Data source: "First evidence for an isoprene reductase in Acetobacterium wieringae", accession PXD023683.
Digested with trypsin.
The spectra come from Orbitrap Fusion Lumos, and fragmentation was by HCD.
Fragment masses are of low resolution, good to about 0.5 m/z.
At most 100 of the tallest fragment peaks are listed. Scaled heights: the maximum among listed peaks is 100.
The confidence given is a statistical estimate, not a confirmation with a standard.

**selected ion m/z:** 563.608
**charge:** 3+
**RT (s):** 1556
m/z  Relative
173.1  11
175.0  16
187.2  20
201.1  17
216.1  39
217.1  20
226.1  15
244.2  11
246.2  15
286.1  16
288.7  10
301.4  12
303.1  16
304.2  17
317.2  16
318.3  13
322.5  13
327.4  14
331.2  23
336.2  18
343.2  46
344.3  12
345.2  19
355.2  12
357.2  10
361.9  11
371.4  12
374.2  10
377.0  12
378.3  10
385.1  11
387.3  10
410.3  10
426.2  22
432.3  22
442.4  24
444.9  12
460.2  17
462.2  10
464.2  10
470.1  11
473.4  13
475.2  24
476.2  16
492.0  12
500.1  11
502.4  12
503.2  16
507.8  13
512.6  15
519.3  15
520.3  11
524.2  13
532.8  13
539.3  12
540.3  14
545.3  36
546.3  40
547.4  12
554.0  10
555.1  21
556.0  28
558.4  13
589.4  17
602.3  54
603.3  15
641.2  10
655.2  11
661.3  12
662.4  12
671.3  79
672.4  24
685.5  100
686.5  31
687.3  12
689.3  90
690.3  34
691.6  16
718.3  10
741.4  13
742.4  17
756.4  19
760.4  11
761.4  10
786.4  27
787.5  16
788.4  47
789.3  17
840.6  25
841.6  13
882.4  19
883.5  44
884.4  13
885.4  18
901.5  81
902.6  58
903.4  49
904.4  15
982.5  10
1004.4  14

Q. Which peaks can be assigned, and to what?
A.
460.2 → y_4
685.5 → y_6
343.2 → y_6^2
786.4 → y_7
901.5 → y_8
244.2 → b_2
602.3 → b_5
689.3 → b_6
345.2 → b_6^2
788.4 → b_7
1004.4 → b_9
216.1 → a_2
331.2 → y_3 or a_3
603.3 → b_5+i
686.5 → y_6+i
690.3 → b_6+i
787.5 → y_7+i
789.3 → b_7+i
902.6 → y_8+i

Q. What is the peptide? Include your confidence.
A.
- SRDNESVDTPQEALK [99%]

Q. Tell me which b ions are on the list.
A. b2, b5, b6, b7 and b9.

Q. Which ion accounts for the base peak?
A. Identity of m/z 685.5: y_6 - the last 6 residues (PQEALK), charge 1+.

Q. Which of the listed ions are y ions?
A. y4, y6, y7 and y8.